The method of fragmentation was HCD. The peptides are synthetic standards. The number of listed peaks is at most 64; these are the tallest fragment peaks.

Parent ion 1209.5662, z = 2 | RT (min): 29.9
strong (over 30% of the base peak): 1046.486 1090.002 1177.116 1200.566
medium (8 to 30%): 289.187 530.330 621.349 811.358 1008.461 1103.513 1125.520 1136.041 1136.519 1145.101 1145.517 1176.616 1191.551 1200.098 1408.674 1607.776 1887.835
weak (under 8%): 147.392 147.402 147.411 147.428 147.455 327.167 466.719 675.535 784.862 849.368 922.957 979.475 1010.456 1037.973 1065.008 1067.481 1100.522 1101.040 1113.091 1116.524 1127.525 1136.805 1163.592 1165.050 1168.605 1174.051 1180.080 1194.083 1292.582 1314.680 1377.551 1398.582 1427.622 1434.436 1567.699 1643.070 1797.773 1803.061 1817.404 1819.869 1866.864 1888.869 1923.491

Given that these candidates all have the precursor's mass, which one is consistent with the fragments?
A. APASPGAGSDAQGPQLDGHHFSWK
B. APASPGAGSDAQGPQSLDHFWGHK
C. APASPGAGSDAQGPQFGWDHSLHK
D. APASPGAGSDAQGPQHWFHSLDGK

APASPGAGSDAQGPQFGWDHSLHK, option C. b and y ions matched to peaks: 13 for A, 13 for B, 16 for C and 13 for D.

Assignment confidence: almost certain
Interpreted peaks: precursor-H2O^2+ = 1200.566, y20^2+ = 1046.486, y21^2+ = 1090.002, y22^2+ = 1125.520, b23^2+ = 1136.519, y5 = 621.349, b10 = 811.358, y12 = 1408.674, y14 = 1607.776, b12 = 1010.456, b19 = 1797.773, y8 = 979.475, y23^2+ = 1174.051, b15 = 1292.582, y20-NH3^2+ = 1037.973, b4 = 327.167, y17 = 1866.864, y23-H2O^2+ = 1165.050, y22-H2O^2+ = 1116.524, b13 = 1067.481